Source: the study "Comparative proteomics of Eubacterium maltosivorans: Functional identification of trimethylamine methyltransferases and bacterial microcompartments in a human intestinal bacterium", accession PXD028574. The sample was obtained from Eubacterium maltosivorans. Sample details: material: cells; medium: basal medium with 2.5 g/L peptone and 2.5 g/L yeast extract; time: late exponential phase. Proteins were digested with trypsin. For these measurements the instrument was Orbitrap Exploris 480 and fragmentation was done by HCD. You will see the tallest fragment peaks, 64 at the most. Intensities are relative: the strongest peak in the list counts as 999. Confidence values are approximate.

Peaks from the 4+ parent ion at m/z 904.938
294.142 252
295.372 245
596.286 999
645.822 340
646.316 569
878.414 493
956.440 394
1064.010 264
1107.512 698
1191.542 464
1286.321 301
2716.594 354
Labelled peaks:
596.286: b11 2+
645.822: b12 2+
878.414: y16 2+
956.440: y8
1064.010: y19 2+
1107.512: y20 2+
1191.542: b11
Suggested sequence: AGHPKELDVEDVISEEIDLNSEAAVNISEHNSR
Estimated probability: 60%
Neutral mass: 3615.723 Da